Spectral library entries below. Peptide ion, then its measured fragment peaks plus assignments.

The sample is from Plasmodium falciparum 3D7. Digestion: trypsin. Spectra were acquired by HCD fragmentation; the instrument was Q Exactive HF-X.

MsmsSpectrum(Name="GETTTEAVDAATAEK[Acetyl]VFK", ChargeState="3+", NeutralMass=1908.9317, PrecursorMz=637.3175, moz=np.array([141.066,147.113,159.077,173.129,185.093,187.072,203.103,221.129,231.097,233.165,286.140,294.182,300.158,302.135,371.146,371.202,393.251,397.175,402.284,403.181,415.182,468.210,472.240,486.222,504.229,517.311,563.355,571.311,583.239,672.284,692.401,719.873,753.345,763.437,771.349,777.467,832.446,848.945,864.487,886.378,917.516,935.528,949.491,988.547,1006.563,1015.555,1029.495,1048.567,1082.600,1103.580,1121.589,1123.581,1202.634,1203.656,1220.640,1273.691,1291.676,1843.039]), y=np.array([33.9,24.2,61.8,49.9,27.6,63.0,20.2,16.6,19.0,15.6,20.2,30.1,10.9,24.0,12.4,13.7,18.4,9.2,15.8,7.6,7.9,8.7,10.0,8.3,7.2,16.6,25.1,7.9,8.2,21.3,49.8,11.8,8.5,64.3,9.0,11.5,6.2,5.9,100.0,9.6,22.0,48.4,7.8,11.4,14.3,4.8,6.8,4.4,9.6,24.6,26.0,7.6,6.5,4.4,6.0,4.3,5.3,2.3]), ion=["","y1","a2","","int TT-H2O","b2","int TT","","int ET","","int AVD","y2","int EK[Acetyl]","int TEA","","","y3","","","int TTEA","int EAVD","","int TAEK[Acetyl]","","","","y4","","","b7-H2O","y5","","","y6","b8-H2O","","","","y7","b9-H2O","y8-H2O","y8","","y9-H2O","y9","","","","","y10-H2O","y10","","","","","y12-H2O","",""])
Conf.: 0.90

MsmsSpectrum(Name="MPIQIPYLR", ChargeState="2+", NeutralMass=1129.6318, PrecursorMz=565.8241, moz=np.array([84.045,84.081,86.097,87.056,89.060,104.054,120.081,136.076,175.120,183.150,199.181,201.105,211.145,227.176,229.101,233.165,261.160,313.685,339.203,340.260,342.186,348.193,409.712,452.284,460.289,461.274,470.243,500.307,548.321,557.342,628.359,644.374,661.286,661.405,772.440,789.464,791.443,870.467,886.525,888.517,902.550,904.527,999.604,1017.612]), y=np.array([3.3,5.1,100.0,2.2,2.5,31.4,15.6,10.2,16.8,33.6,77.9,10.5,14.4,73.4,11.3,15.2,10.3,3.2,23.4,8.9,15.6,4.3,2.2,4.8,2.0,1.7,8.5,7.8,51.0,24.7,1.6,39.6,2.6,23.7,5.3,48.6,52.3,1.7,1.6,1.6,26.4,54.6,15.7,3.7]), ion=["immonium Q-NH3","","immonium L/I","","","immonium M","","immonium Y","y1","int PI-CO","","a2","int PI","","b2","","","","int PIQ","","b3","","","","","","b4","y8²⁺","y4","","","y5-NH3","","y5","y6-NH3","y6","","","","","y7","","y8",""])
Conf.: 0.99